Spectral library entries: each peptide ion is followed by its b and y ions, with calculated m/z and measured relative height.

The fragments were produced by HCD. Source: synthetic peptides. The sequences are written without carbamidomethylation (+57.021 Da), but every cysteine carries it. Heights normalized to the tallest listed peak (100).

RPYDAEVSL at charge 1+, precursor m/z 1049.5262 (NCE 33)
254.16 13 b2
417.22 8 b3
532.25 100 b4
603.29 7 b5
732.33 28 b6
831.40 8 b7
893.43 4 y8
918.43 18 b8

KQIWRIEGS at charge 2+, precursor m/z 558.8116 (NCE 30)
106.05 20 y1
163.07 7 y2
257.16 14 b2
370.24 11 b3
477.78 19 b7 2+
506.29 6 b8 2+
561.30 7 y5
747.38 48 y6
860.46 100 y7
988.52 96 y8

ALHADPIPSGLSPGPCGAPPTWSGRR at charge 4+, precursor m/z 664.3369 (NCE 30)
175.12 4 y1
303.16 4 b6 2+
322.19 8 b3
393.22 6 b4
447.89 12 y12 3+
466.89 4 y13 3+
478.76 6 y8 2+
480.25 2 b10 2+
499.25 51 y14 3+
508.25 24 b5
528.26 10 y15 3+
542.79 8 y10 2+
580.31 2 b12 2+
605.30 18 b6
622.80 4 y11 2+
646.32 18 y19 3+
671.33 18 y12 2+
699.84 22 y13 2+
718.39 45 b7
748.36 100 y14 2+
791.88 27 y15 2+
848.42 4 y16 2+
876.93 12 y17 2+
920.45 14 y18 2+
956.51 2 y8
959.49 12 b10
968.98 27 y19 2+
1072.58 4 b11
1159.61 6 b12

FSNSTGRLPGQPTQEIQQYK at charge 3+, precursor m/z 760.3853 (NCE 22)
147.11 5 y1
235.11 25 b2
310.18 5 y2
436.18 10 b4
438.23 10 y3
566.29 10 y4
567.79 100 y9 2+
573.29 45 b11 2+
672.34 10 b13 2+
679.38 10 y5
708.86 20 y12 2+
736.37 5 b14 2+
750.35 10 b7
800.89 10 b15 2+
808.42 15 y6
863.44 30 b8
871.96 25 y15 2+
922.49 30 y16 2+
936.48 20 y7
966.00 30 y17 2+
985.49 5 b18 2+
1017.51 10 b10
1023.02 40 y18 2+
1037.53 10 y8
1066.54 15 y19 2+
1134.58 70 y9
1145.57 50 b11

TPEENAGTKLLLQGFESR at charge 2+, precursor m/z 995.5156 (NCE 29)
175.12 29 y1
199.11 24 b2
262.15 53 y2
328.15 24 b3
391.19 12 y3
457.19 29 b4
538.26 12 y4
571.24 24 b5
595.28 65 y5
642.27 35 b6
710.40 12 y13 2+
723.34 71 y6
767.42 47 y14 2+
800.34 12 b8
831.94 47 y15 2+
836.43 100 y7
896.47 41 y16 2+
928.44 24 b9
944.99 76 y17 2+
949.51 100 y8
1041.52 24 b10
1062.59 94 y9
1154.61 29 b11
1190.69 41 y10
1267.69 24 b12
1291.74 24 y11
1348.76 100 y12
1419.80 41 y13
1533.84 35 y14
1662.88 12 y15
1728.88 18 b16